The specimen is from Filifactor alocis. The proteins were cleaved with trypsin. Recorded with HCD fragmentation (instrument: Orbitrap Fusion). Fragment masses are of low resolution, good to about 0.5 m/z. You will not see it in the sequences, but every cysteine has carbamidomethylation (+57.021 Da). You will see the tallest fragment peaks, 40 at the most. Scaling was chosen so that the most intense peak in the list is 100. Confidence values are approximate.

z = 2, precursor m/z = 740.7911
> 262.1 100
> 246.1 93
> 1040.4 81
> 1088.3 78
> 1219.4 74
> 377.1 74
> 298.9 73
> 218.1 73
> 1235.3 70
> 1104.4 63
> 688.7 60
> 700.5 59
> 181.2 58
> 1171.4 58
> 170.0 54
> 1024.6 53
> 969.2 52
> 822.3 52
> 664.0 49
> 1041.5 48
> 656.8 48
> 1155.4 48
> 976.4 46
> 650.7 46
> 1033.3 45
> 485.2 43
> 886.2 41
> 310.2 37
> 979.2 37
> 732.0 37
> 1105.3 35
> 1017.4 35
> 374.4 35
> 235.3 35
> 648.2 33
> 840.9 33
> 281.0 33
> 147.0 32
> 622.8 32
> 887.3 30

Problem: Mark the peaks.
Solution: y1+ at 147.0, y2+ at 310.2, y5+ at 700.5, y6+ at 886.2, y7+ at 1033.3, y8+ at 1104.4, y9+ at 1235.3, b2+ at 246.1, b3+ at 377.1, b9+ at 1171.4, a2+ at 218.1, p-H2O++ at 732.0, y8+ isotope at 1105.3

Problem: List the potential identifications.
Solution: NMMAM(ox)WQDM(ox)YK 90% or NM(ox)MAMWQDM(ox)YK 5%
Too few site-determining ions to place the modification firmly.

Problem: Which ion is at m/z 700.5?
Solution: The signal at m/z 700.5 corresponds to y5+, namely the last 5 residues (QDMYK), charge 1+.

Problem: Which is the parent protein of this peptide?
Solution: Poly(3-hydroxyalkanoate) polymerase subunit PhaE (phaE, D6GU10), residues 15 to 25.

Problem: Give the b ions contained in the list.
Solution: b2, b3 and b9.